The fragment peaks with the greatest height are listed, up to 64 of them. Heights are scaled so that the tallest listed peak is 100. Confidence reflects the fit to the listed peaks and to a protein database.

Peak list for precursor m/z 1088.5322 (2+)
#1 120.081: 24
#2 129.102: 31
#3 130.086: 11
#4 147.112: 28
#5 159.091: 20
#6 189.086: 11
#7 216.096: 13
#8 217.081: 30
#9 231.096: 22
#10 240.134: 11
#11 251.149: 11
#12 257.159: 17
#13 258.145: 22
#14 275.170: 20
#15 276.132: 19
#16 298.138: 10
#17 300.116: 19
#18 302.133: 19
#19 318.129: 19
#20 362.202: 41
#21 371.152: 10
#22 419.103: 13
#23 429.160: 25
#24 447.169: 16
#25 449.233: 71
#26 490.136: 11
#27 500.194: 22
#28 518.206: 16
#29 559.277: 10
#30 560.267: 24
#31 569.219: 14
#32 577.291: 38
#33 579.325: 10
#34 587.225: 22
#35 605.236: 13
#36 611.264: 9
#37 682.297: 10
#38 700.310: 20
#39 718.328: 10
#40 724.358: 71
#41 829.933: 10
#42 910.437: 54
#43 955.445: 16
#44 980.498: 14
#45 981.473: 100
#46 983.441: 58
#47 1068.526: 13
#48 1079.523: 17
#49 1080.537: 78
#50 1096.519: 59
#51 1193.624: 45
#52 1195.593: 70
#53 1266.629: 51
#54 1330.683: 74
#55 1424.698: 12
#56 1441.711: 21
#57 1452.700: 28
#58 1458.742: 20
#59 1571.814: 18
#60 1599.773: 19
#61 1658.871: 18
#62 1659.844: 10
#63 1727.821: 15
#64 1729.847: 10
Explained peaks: y1 147.112; y2 275.170; y3 362.202; y4 449.233; y5 577.291; y6 724.358; y7 910.437; y8 981.473; y9 1080.537; y10 1193.624; y11 1330.683; y12 1458.742; y13 1571.814; y14 1658.871; y14^2 829.933; y17^2 980.498; b2 217.081; b3 318.129; b4 447.169; b5 518.206; b6 605.236; b7 718.328; b9 983.441; b10 1096.519; b11 1195.593; b12 1266.629; b13 1452.700; b14 1599.773; b15 1727.821; y1-H2O 129.102; y1-NH3 130.086; y2-H2O 257.159; y2-NH3 258.145; y5-H2O 559.277; y5-NH3 560.267; y12-NH3 1441.711; b3-H2O 300.116; b4-H2O 429.160; b5-H2O 500.194; b6-H2O 587.225; b7-H2O 700.310; a2 189.086; a9 955.445; a10 1068.526; parent-H2O^2 1079.523; int QS 216.096; int ET 231.096; int HL 251.149; int FQ 276.132; int TEA 302.133; F immonium 120.081; W immonium 159.091
Candidates: {"SETEASLQHLVAWFQSSQK": "confident"}
Elemental formula: C96H146N26O32
Calculated monoisotopic mass: 2175.0596 Da
Precursor error: -4.5 ppm
Matched intensity: 92%
Backbone bonds with an ion: 17 of 18
From protein: Serine/threonine-protein kinase 31 (Stk31, Q99MW1)
Position in protein: 515-533
Organism: Mus musculus
Neutral mass: 2175.050 Da

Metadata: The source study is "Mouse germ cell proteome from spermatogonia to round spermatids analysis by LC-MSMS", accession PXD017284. The analysed material came from Mus musculus. The peptides result from digestion with trypsin. Instrument = Q Exactive HF; fragmentation = HCD.